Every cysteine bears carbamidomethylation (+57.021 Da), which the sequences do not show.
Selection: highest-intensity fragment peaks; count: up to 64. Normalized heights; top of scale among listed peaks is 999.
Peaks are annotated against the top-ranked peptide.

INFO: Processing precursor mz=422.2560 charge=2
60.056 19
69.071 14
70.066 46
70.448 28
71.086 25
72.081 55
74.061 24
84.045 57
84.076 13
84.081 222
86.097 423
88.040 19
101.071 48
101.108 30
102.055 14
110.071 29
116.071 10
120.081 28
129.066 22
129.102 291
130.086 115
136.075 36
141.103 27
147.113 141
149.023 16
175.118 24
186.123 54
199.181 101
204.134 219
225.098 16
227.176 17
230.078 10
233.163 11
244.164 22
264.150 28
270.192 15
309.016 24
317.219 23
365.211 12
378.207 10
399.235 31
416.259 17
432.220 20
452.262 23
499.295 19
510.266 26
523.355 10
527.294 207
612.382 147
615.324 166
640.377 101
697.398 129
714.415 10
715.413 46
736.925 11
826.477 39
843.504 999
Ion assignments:
m/z 147.11: y(1)
m/z 204.13: y(2)
m/z 317.22: y(3)
m/z 270.19: b(2)
m/z 399.24: b(3)
m/z 527.29: b(4)
m/z 264.15: b(4)(2+)
m/z 640.38: b(5)
m/z 697.40: b(6)
m/z 129.10: y(1)-H2O
m/z 130.09: y(1)-NH3
m/z 186.12: y(2)-H2O
m/z 510.27: b(4)-NH3
m/z 499.30: a(4)
m/z 612.38: a(5)
m/z 843.50: precursor
m/z 84.05: imm(E-H2O)
m/z 84.08: imm(K-NH3)
m/z 86.10: imm(L/I)
m/z 101.07: imm(Q)
m/z 101.11: imm(K)
m/z 102.06: imm(E)
First choice: RIEQIGK - near certain, 98%
Modifications: none | Elemental formula: C36H66N12O11 | Mass error: +0.1 ppm | Cleavages seen: 5 of 6 | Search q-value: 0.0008 | Observed mass: 842.497 Da | Residues the ladder does not order: R1-I2

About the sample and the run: Organism of origin: Flavobacterium johnsoniae. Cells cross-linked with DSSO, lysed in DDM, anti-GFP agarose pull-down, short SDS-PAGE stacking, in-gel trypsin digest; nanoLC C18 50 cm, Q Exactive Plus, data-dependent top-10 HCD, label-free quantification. The sample: strain: CJ1827 (streptomycin-resistant derivative of ATCC 17061); material: cell lysate; medium: Casitone Yeast Extract (CYE); extract: anti-GFP co-immunoprecipitation after DSSO cross-linking. enzyme=trypsin. Recorded on Q Exactive Plus. Fragments with a clear isotope pattern were recalculated as singly charged ions.